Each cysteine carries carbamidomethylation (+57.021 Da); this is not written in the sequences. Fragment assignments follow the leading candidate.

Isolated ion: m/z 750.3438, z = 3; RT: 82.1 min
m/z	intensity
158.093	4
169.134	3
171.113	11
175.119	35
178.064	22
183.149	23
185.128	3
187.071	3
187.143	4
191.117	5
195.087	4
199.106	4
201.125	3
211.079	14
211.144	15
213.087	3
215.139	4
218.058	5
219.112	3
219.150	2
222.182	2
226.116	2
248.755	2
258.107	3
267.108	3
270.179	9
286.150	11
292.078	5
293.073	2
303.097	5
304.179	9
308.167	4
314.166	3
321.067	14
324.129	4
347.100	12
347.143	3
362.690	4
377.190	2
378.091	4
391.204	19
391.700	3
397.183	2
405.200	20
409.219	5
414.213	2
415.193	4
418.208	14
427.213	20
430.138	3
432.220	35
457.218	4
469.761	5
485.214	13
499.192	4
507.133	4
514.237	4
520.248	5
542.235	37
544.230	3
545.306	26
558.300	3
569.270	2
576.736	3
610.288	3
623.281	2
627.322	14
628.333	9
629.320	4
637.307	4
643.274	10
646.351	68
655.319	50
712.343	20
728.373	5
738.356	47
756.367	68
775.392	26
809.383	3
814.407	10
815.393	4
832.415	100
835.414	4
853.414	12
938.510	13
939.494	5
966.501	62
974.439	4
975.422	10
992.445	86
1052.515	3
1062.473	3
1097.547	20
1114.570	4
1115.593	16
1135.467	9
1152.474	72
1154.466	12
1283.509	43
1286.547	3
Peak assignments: {"y1": 175.119, "y3": 432.220, "y4": 545.306, "y5": 646.351, "y6": 775.392, "y7": 832.415, "y8": 992.445, "y9": 1152.474, "y9++": 576.736, "y10": 1283.509, "b2": 219.112, "b4": 485.214, "b5": 542.235, "b6": 655.319, "b7": 756.367, "b8": 853.414, "b8++": 427.213, "b9": 966.501, "b10": 1097.547, "y1-NH3": 158.093, "y2-NH3": 286.150, "y3-H2O": 414.213, "y3-NH3": 415.193, "y5-NH3": 629.320, "y7-H2O": 814.407, "y7-NH3": 815.393, "y8-H2O": 974.439, "y8-NH3": 975.422, "b6-H2O": 637.307, "b7-H2O": 738.356, "b8-H2O": 835.414, "b8-H2O++": 418.208, "a2": 191.117, "a4": 457.218, "a5": 514.237, "a6": 627.322, "a7": 728.373, "a9": 938.510, "GI internal": 171.113, "PI-CO internal": 183.149, "GE internal": 187.071, "IT-CO internal": 187.143, "HG internal": 195.087, "TP internal": 199.106, "PI internal": 211.144, "IT internal": 215.139, "CG internal": 218.058, "T[+27.9949]Q internal": 258.107, "EH internal": 267.108, "MC internal": 292.078, "CC-CO internal": 293.073, "CC internal": 321.067, "EHG internal": 324.129, "CGE internal": 347.100, "CCG internal": 378.091, "HGIT internal": 409.219, "CCGE internal": 507.133}
Matches:
* AFEHGITPIMCCGETLT[+27.9949]QR [probable]
PTMs: formylation on T17; Chemical formula: C94H149N27O31S3; Monoisotopic mass: 2248.0075 Da; Bond coverage: 15 of 18; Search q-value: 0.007

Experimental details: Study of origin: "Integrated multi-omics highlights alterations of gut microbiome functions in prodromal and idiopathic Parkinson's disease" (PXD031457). Sample details: organism: human gut metagenome; material: feces. Digest: trypsin. MS used: Q Exactive HF.